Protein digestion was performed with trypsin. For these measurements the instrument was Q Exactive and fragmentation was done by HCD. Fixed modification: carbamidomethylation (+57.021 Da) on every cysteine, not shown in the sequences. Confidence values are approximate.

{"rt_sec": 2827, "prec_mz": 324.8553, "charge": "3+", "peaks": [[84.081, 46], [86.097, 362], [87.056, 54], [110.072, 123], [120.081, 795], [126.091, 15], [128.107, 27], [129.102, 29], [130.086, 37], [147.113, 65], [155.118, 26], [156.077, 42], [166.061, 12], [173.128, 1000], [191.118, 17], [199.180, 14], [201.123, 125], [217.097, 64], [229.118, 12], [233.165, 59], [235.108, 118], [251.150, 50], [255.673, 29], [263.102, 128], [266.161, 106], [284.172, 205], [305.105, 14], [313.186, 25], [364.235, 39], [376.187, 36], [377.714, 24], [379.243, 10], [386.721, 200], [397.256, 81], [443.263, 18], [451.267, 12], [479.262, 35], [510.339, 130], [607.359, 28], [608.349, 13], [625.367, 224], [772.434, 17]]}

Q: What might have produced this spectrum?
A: {"SLFDLIHK": "99%"}

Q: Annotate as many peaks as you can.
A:
| m/z | ion |
|---|---|
| 84.081 | imm K-NH3 |
| 86.097 | imm L/I |
| 110.072 | imm H |
| 120.081 | imm F |
| 129.102 | y1-H2O |
| 130.086 | y1-NH3 |
| 147.113 | y1 |
| 173.128 | a2 |
| 201.123 | b2 |
| 229.118 | int DL |
| 235.108 | int FD-CO |
| 251.150 | int IH |
| 255.673 | y4^2 |
| 263.102 | int FD |
| 266.161 | y2-H2O |
| 284.172 | y2 |
| 313.186 | y5^2 |
| 364.235 | int LIH |
| 376.187 | int LFD |
| 377.714 | y6-H2O^2 |
| 379.243 | y3-H2O |
| 386.721 | y6^2 |
| 397.256 | y3 |
| 443.263 | y7^2 |
| 479.262 | int DLIH |
| 510.339 | y4 |
| 607.359 | y5-H2O |
| 625.367 | y5 |
| 772.434 | y6 |

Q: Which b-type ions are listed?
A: b2.

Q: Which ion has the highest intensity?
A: That's a2 at m/z 173.128, in other words the first 2 residues (SL), charge 1+, minus CO.

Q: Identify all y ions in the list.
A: y1, y2, y3, y4, y5, y6 and y7.

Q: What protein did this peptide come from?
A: Integral membrane protein 2 (PSYICH_LOCUS13968, A0A9P0D4M8), residues 221 to 228.